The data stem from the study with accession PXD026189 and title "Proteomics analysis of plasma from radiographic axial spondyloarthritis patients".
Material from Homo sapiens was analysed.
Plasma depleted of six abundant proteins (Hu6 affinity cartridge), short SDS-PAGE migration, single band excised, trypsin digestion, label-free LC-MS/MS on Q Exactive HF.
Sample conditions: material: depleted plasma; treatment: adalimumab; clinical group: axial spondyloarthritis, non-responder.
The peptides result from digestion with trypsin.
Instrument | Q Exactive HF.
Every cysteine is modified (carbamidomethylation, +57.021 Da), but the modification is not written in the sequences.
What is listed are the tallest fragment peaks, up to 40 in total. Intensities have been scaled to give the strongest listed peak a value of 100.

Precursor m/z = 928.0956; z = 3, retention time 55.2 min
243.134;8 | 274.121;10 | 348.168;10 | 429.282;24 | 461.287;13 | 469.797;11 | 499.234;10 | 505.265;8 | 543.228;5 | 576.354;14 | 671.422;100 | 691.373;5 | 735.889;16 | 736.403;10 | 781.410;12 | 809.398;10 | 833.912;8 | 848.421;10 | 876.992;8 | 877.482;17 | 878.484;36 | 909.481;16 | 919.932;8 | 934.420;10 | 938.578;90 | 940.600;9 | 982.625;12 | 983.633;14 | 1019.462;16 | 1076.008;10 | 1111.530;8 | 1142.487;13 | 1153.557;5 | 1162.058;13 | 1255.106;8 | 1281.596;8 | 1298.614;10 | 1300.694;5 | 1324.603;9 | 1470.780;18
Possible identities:
1. WSGQTAICDNGAGYCSN(deam)PGIPIGTRK via the M+1 peak [80%]
Measured neutral mass: 2781.265 Da (M+1 peak)
Matched peaks: 461.287 is y4, 671.422 is y6, 938.578 is y9, 469.797 is y9 2+, 1300.694 is y12, 1019.462 is y19 2+, 1076.008 is y20 2+, 1111.530 is y21 2+, 1162.058 is y22 2+, 274.121 is b2, 543.228 is b5-NH3